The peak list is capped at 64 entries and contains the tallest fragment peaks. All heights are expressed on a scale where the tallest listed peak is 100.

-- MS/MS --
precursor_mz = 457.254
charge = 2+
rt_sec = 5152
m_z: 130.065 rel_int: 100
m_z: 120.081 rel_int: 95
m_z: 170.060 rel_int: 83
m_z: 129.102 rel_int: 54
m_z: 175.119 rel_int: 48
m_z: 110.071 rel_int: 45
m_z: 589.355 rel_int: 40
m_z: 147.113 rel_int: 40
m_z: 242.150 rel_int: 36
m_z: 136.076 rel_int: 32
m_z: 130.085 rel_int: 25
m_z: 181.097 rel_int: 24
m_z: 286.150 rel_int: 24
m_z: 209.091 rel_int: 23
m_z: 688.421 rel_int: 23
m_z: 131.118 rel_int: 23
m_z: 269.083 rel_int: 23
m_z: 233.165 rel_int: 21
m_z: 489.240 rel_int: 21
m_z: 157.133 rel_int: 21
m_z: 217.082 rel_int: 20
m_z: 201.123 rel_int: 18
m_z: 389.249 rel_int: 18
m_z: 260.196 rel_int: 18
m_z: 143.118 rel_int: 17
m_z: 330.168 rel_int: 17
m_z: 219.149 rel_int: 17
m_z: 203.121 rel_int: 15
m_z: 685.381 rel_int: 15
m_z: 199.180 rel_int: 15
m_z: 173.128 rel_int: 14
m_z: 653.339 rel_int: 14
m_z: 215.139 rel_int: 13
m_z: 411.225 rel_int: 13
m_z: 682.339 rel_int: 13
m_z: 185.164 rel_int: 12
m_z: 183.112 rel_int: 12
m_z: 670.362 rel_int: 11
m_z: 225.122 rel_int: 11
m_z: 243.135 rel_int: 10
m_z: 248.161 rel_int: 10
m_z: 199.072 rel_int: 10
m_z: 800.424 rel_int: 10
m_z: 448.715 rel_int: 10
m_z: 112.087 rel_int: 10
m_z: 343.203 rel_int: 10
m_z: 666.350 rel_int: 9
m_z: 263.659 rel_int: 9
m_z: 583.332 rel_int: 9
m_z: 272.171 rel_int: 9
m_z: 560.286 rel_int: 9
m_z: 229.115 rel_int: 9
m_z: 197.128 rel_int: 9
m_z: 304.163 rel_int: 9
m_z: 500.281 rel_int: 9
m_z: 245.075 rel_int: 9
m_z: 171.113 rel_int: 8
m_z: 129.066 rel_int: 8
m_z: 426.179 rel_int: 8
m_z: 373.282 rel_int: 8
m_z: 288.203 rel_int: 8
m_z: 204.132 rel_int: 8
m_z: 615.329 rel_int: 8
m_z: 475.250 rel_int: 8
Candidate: LFLEYTK
Conf.: likely, 75%
Not ruled out: LFELYTK (unlikely, 20%)
The evidence is split between these peptides.
Measured neutral mass: 912.493 Da
Marked peaks, assuming the first: immonium F = 120.081; y1-H2O = 129.102; y1-NH3 = 130.085; immonium Y = 136.076; y1 = 147.113; a2 = 233.165; y2 = 248.161; y3 = 411.225; b5 = 666.350; y6 = 800.424

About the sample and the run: Derived from Mus musculus. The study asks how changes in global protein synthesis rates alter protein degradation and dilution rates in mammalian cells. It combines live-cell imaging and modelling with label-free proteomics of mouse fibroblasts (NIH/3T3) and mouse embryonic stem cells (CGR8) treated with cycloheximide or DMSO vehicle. Peptides were produced with trypsin as the protease. Fragmentation was carried out by HCD, with Orbitrap Exploris 480 as the instrument.